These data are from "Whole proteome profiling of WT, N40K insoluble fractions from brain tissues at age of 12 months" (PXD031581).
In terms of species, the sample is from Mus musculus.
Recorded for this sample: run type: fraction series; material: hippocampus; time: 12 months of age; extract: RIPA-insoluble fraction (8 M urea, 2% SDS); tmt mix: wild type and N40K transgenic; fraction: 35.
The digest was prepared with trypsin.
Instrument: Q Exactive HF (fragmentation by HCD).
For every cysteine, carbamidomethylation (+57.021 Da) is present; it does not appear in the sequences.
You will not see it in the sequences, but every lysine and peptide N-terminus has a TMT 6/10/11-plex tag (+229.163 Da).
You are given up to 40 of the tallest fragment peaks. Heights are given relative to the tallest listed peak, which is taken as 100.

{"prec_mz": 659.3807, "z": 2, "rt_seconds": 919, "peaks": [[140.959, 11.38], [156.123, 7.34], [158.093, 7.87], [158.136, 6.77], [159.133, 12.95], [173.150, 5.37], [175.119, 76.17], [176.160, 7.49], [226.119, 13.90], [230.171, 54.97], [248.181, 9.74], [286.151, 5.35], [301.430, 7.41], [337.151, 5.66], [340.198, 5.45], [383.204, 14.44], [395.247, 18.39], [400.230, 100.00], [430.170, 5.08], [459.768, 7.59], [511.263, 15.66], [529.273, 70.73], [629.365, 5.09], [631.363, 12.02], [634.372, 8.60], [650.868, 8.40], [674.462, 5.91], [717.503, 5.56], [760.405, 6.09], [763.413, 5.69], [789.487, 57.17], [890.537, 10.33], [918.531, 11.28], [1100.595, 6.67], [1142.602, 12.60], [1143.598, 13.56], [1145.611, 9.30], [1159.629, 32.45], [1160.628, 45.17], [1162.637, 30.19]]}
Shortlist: {"SKDEPQR": 0.98}
Elemental formula: C50[13C]8H98N14[15N]2O18; Monoisotopic mass: 1316.7454 Da; Precursor error: +1.1 ppm; Backbone bonds with an ion: 4 of 6; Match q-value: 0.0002; Protein match: CD9 antigen (Cd9, P40240); Organism: Mus musculus; Residues the ladder does not order: S1-K2, P5-Q6
Fragment annotation: y1-NH3 = 158.093, y1 = 175.119, int PQ = 226.119, tag ion = 230.171, y2-NH3 = 286.151, y3-NH3 = 383.204, y3 = 400.230, b4++ = 459.768, y4-H2O = 511.263, y4 = 529.273, prec-NH3++ = 650.868, b2 = 674.462, b3 = 789.487, a4 = 890.537, b4 = 918.531